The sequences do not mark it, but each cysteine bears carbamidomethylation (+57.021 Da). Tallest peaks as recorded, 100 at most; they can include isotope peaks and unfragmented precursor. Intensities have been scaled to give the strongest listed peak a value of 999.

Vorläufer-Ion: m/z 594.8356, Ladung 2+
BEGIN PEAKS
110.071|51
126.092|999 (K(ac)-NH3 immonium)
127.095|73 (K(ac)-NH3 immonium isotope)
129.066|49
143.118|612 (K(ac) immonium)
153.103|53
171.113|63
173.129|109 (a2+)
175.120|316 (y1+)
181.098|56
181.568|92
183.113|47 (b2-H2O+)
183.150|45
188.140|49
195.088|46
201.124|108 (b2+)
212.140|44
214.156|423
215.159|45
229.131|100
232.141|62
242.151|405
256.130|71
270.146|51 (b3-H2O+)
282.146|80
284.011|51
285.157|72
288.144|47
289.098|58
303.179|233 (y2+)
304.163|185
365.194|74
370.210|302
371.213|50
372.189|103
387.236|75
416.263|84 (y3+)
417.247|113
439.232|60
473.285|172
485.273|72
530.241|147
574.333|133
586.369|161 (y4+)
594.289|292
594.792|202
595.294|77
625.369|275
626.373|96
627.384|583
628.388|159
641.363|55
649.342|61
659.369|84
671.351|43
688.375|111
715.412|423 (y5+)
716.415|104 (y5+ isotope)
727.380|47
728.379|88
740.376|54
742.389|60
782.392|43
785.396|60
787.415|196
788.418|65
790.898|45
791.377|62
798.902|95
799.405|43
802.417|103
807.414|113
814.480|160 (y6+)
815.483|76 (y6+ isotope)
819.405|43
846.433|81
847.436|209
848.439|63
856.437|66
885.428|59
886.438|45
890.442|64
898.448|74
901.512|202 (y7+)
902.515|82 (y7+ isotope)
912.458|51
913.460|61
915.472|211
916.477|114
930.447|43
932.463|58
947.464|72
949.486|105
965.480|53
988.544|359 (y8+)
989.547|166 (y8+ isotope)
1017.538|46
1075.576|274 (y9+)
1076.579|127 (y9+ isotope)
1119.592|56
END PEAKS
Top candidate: LSSSVEK[+42.0106]IQR [0.99]
Mods: acetylation on K7
Explained intensity: 37%
Cleavages seen: 9 of 9
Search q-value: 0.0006
Species: Saccharomyces cerevisiae
Measured neutral mass: 1187.657 Da
Order not shown by the fragments: none

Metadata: Material from Saccharomyces cerevisiae was analysed. The study measures how much alanine is wrongly incorporated into yeast proteins when cells express one of 57 alanine tRNAs with altered anticodons. Each strain carries a single-copy plasmid with one tRNA variant under doxycycline induction, and the proteome is analysed by LC-MS/MS to detect substitutions of the codon-specified amino acid by alanine. Sample details: material: cells; medium: medium lacking leucine and uracil. Peptides were generated by digestion with trypsin. Data were collected with HCD fragmentation on Orbitrap Eclipse.